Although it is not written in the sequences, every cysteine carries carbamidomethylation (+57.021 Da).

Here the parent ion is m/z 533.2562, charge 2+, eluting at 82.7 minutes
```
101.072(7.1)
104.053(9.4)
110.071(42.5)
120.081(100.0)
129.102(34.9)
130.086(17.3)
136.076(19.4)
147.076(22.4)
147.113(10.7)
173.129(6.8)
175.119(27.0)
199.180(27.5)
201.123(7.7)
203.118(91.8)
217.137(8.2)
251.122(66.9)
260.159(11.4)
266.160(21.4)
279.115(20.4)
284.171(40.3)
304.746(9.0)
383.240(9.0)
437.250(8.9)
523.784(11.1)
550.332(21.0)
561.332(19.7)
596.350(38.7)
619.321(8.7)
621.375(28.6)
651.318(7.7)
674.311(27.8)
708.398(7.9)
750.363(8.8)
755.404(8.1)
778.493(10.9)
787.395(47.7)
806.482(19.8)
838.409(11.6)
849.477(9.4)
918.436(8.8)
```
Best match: FMLCMVHK
How sure: tentative, 50%
Alternatives: FMICMVHK - tentative, 50%
Interpreted peaks for the first candidate: 120.081 imm F, 251.122 a2, 787.395 y6, 110.071 imm H, 284.171 y2, 129.102 y1-H2O, 674.311 y5, 266.160 y2-H2O, 279.115 b2, 130.086 y1-NH3, 147.113 y1, 104.053 imm M, 383.240 y3, 918.436 y7

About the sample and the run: The proteins had been digested by trypsin. The spectra were recorded on Q Exactive.